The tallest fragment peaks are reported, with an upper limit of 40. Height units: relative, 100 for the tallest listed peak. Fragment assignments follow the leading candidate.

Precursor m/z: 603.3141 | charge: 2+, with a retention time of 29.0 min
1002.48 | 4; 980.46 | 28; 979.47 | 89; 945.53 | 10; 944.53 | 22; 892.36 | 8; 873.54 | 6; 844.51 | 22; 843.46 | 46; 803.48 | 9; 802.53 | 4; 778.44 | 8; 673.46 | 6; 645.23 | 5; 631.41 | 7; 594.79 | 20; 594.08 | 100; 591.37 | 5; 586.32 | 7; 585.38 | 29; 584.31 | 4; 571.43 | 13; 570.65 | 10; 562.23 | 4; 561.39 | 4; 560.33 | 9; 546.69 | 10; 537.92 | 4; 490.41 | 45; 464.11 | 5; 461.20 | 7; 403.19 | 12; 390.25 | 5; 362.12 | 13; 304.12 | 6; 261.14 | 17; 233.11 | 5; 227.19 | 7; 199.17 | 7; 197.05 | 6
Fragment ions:
* 199.17 = a2
* 227.19 = b2
* 304.12 = y2
* 403.19 = y3
* 490.41 = y8²⁺
* 546.69 = y9²⁺
* 594.08 = parent-H2O²⁺
* 631.41 = y5
* 673.46 = b6-NH3
* 778.44 = y6
* 803.48 = b7
* 892.36 = y7
* 979.47 = y8
* 980.46 = y8 isotope
Assignment: IISNM(ox)DIVER
Est. probability: 99%
Elemental formula: C50H88N14O18S
Calculated monoisotopic mass: 1204.6122 Da
Precursor error: +1.2 ppm
Explained intensity: 54%
Bonds covered: 7 of 9
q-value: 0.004
Precursor neutral mass: 1204.614 Da
Residues the ladder does not order: D6-I7, E9-R10

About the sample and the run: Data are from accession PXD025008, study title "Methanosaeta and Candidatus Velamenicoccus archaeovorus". Metaproteomics of a methanogenic limonene-degrading enrichment culture containing Methanosaeta and the Omnitrophica (OP3) epibiont Candidatus Velamenicoccus archaeovorus, to study its predatory metabolism. Two replicate cultures were split by differential centrifugation into three cell fractions (10kS cells, 100S aggregates, 100S cells), each separated by SDS-PAGE into 10 gel slices. The protease used was trypsin. How were the spectra acquired? On LTQ Orbitrap Velos, using CID. The fragment scans are low resolution (about ±0.5 m/z).